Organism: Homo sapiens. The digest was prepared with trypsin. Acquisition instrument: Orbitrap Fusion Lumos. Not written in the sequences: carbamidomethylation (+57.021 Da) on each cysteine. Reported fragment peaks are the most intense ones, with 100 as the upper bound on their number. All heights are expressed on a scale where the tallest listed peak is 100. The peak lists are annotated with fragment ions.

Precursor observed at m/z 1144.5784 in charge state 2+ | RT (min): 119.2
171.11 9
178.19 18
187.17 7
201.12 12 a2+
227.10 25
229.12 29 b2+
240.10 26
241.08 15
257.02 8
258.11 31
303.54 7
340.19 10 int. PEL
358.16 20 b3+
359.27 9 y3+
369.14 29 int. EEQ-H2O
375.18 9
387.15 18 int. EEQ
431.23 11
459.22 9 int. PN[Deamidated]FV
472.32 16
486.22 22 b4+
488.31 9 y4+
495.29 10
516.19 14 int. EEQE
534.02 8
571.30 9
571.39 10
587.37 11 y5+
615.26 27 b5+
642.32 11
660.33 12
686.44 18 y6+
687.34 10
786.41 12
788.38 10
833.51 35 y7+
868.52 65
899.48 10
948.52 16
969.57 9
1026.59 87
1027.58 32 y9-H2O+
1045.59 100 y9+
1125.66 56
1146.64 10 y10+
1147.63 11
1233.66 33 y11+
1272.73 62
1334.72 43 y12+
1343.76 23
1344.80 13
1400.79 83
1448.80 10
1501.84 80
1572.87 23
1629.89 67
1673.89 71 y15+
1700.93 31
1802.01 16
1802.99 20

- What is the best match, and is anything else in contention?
  1) VEEQEPELTSTPN[Deamidated]FVVEVIK (98%)